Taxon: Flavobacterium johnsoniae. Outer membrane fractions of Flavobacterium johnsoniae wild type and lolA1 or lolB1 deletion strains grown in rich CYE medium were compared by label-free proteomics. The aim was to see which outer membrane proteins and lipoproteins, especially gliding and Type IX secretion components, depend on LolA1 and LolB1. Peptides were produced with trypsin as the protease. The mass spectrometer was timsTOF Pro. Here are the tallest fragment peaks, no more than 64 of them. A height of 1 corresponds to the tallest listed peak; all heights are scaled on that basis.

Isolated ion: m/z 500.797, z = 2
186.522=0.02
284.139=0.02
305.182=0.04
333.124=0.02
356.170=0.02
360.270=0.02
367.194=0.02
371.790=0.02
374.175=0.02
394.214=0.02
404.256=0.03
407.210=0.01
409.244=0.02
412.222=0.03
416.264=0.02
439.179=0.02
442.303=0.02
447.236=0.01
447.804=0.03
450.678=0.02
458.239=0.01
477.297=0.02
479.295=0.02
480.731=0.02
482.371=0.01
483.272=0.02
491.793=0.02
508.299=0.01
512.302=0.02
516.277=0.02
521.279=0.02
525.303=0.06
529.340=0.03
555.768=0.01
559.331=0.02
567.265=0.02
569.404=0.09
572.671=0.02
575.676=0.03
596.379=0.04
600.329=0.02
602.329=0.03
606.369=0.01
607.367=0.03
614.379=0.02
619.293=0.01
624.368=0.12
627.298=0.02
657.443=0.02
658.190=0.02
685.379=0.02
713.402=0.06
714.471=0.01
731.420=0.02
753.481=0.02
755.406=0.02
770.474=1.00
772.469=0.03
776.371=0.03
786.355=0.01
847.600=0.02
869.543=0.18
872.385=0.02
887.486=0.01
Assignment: MVGGSPLIVK
ID confidence: strong, 90%
Calculated mass: 999.5787 Da; Explained intensity: 49%; Bond coverage: 4 of 9; Precursor neutral mass: 999.579 Da; Order not shown by the fragments: G3-S5, P6-I8, V9-K10
Fragment ions:
186.522=0.02 [?]
284.139=0.02 [?]
305.182=0.04 [?]
333.124=0.02 [?]
356.170=0.02 [?]
360.270=0.02 [?]
367.194=0.02 [?]
371.790=0.02 [?]
374.175=0.02 [?]
394.214=0.02 [?]
404.256=0.03 [?]
407.210=0.01 [?]
409.244=0.02 [?]
412.222=0.03 [?]
416.264=0.02 [?]
439.179=0.02 [?]
442.303=0.02 [?]
447.236=0.01 [?]
447.804=0.03 [?]
450.678=0.02 [?]
458.239=0.01 [?]
477.297=0.02 [?]
479.295=0.02 [?]
480.731=0.02 [?]
482.371=0.01 [?]
483.272=0.02 [?]
491.793=0.02 [p-H2O++]
508.299=0.01 [?]
512.302=0.02 [?]
516.277=0.02 [?]
521.279=0.02 [?]
525.303=0.06 [?]
529.340=0.03 [?]
555.768=0.01 [?]
559.331=0.02 [?]
567.265=0.02 [?]
569.404=0.09 [y5+]
572.671=0.02 [?]
575.676=0.03 [?]
596.379=0.04 [?]
600.329=0.02 [?]
602.329=0.03 [?]
606.369=0.01 [?]
607.367=0.03 [?]
614.379=0.02 [?]
619.293=0.01 [?]
624.368=0.12 [?]
627.298=0.02 [?]
657.443=0.02 [?]
658.190=0.02 [?]
685.379=0.02 [?]
713.402=0.06 [?]
714.471=0.01 [?]
731.420=0.02 [?]
753.481=0.02 [?]
755.406=0.02 [b8+]
770.474=1.00 [y8+]
772.469=0.03 [?]
776.371=0.03 [?]
786.355=0.01 [?]
847.600=0.02 [?]
869.543=0.18 [y9+]
872.385=0.02 [?]
887.486=0.01 [?]